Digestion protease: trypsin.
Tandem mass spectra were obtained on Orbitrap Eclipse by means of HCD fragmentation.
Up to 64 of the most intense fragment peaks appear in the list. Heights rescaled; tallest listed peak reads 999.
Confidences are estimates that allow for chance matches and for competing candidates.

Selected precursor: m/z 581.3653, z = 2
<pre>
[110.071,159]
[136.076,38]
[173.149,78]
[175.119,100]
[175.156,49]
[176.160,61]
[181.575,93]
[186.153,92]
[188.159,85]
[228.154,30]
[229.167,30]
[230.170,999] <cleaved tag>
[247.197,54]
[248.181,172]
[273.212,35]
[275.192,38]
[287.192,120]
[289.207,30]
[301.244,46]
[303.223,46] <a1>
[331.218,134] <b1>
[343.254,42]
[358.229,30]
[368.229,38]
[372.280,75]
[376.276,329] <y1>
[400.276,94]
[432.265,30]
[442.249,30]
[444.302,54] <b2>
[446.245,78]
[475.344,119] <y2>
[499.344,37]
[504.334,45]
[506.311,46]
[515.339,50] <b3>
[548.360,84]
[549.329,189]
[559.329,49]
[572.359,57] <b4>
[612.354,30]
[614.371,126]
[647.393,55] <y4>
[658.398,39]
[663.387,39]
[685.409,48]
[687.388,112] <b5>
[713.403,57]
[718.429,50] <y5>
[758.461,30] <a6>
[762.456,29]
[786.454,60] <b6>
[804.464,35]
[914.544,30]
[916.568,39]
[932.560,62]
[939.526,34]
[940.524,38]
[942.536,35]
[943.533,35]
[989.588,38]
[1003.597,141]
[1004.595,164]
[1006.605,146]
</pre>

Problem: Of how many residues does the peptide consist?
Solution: 7 residues long.

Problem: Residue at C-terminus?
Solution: Lysine (K)

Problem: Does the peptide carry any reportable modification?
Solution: Yes. Reportable: a TMT 6/10/11-plex tag on the N-terminus and a TMT 6/10/11-plex tag on K7.

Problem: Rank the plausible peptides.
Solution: {"[+229.1629]-TLAGDVK[+229.1629]": "99%"}

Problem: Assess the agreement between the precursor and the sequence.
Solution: Calculated m/z: 581.3658; error: -0.9 ppm.